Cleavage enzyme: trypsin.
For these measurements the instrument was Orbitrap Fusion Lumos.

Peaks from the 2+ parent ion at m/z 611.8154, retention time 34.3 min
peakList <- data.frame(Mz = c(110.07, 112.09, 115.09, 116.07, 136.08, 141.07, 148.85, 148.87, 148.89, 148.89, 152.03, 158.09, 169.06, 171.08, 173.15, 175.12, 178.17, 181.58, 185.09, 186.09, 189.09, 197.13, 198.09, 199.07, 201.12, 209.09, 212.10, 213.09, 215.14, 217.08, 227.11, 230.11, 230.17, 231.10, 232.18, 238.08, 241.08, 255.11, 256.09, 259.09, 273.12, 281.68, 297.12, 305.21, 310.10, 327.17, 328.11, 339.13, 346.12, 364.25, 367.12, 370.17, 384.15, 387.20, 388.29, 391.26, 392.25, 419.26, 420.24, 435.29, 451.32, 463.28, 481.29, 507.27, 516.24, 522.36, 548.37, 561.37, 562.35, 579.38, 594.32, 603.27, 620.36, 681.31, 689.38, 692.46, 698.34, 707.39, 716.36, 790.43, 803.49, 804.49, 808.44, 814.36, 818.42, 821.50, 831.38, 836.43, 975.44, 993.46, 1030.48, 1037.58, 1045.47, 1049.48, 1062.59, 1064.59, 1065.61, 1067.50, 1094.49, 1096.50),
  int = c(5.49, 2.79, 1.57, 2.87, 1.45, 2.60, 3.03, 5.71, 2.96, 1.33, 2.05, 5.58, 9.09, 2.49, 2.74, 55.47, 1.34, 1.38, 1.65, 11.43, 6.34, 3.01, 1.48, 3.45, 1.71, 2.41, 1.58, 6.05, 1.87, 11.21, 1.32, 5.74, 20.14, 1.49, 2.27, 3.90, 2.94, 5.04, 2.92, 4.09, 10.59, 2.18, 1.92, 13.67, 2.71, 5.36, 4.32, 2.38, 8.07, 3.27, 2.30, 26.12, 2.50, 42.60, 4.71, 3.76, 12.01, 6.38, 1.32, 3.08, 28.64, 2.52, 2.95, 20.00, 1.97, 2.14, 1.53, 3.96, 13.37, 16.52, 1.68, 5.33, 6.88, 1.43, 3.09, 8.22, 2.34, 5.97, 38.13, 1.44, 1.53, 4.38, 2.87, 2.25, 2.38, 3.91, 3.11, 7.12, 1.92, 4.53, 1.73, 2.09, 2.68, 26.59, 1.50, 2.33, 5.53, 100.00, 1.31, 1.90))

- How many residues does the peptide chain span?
  Residue count: 8.

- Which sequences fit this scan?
  [TMTpro]-SDISEPDR
Conf.: 99%

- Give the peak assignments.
  y1 (175.12), y3 (387.20), y4 (516.24), y5 (603.27), y6 (716.36), y7 (831.38), b1 (392.25), b2 (507.27), b3 (620.36), b4 (707.39), b5 (836.43), y1-NH3 (158.09), y2-NH3 (273.12), y3-NH3 (370.17), y6-H2O (698.34), y7-NH3 (814.36), b4-H2O (689.38), b5-H2O (818.42), a1 (364.25), a5 (808.44), Imm-R-NH3 (112.09), cleaved tag (305.21)

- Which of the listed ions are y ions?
  y1, y3, y4, y5, y6 and y7.